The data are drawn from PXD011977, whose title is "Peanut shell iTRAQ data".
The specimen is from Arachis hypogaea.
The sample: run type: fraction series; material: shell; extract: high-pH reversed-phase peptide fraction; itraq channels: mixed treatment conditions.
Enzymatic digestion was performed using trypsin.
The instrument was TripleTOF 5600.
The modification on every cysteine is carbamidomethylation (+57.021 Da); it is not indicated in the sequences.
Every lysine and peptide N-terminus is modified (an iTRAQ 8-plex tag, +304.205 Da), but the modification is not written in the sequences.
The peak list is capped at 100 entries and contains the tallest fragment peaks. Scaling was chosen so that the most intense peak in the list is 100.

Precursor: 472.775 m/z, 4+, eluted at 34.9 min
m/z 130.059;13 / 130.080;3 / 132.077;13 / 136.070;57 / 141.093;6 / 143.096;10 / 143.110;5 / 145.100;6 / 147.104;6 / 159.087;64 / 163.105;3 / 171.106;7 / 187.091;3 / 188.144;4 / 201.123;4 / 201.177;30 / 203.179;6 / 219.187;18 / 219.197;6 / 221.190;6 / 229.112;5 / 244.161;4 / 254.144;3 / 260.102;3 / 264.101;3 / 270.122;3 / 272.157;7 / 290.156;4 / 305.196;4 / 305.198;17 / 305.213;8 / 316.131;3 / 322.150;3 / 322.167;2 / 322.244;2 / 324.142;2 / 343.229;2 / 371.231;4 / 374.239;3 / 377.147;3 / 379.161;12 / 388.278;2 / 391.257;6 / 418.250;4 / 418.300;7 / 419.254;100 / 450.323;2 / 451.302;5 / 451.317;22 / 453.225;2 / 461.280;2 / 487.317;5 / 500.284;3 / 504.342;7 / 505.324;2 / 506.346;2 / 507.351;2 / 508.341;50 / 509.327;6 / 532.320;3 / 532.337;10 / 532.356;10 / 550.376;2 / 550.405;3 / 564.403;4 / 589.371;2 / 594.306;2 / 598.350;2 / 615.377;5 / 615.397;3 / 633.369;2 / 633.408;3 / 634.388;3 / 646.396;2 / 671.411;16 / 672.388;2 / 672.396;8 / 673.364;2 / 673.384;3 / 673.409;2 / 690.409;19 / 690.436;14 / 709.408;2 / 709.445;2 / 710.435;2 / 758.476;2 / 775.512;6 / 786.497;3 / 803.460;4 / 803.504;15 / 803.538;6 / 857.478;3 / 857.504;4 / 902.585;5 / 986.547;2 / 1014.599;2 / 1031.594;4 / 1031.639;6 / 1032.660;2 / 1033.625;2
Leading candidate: NITGLVEWYGK - almost certain
Share of listed intensity explained: 36%
Bond coverage: 8 of 10
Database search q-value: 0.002
Neutral mass: 1887.071 Da
Order not fixed by the main ion series: T3-G4, V6-E7
Explained peaks: y(1) at 451.32; y(2) at 508.34; y(3) at 671.41; y(4) at 857.48; b(1) at 419.25; b(2) at 532.34; b(4) at 690.41; b(5) at 803.50; b(7) at 1031.59; b(3)-H2O at 615.38; b(4)-H2O at 672.40; b(4)-NH3 at 673.38; a(1) at 391.26; a(2) at 504.34; TGLV internal at 371.23; cleaved tag at 305.21